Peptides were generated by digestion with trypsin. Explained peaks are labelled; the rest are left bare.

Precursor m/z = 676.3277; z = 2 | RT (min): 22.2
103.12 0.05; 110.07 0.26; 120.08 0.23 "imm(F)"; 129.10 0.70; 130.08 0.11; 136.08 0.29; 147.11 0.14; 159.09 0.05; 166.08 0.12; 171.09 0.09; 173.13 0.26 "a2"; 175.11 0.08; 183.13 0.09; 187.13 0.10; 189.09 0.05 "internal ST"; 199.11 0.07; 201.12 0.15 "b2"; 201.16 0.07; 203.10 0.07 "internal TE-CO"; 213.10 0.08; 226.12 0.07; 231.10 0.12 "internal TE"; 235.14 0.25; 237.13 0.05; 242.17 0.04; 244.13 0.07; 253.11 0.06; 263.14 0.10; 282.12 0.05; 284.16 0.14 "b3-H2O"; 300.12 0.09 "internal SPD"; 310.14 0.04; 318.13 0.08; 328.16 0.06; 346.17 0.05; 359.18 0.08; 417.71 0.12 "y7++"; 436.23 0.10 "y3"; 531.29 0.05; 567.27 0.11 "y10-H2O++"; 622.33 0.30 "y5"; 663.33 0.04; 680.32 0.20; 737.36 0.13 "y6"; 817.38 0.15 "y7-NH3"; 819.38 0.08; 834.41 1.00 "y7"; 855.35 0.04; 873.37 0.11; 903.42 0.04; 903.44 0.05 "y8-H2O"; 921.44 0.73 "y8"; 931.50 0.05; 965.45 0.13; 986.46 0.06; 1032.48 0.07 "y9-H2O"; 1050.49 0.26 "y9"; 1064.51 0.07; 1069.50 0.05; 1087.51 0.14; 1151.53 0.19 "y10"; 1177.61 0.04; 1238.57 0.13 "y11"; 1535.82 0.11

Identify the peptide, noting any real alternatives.
LSTESPDSVFNR
Certainty: 99%
Next best: none

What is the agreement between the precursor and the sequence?
Referenced to the computed m/z of 676.3281, the error is -0.5 ppm.

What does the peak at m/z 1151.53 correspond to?
m/z: 1151.53 | Ion: y10 | Description: the last 10 residues (TESPDSVFNR), charge 1+

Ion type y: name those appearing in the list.
y3, y5, y6, y7, y8, y9, y10 and y11.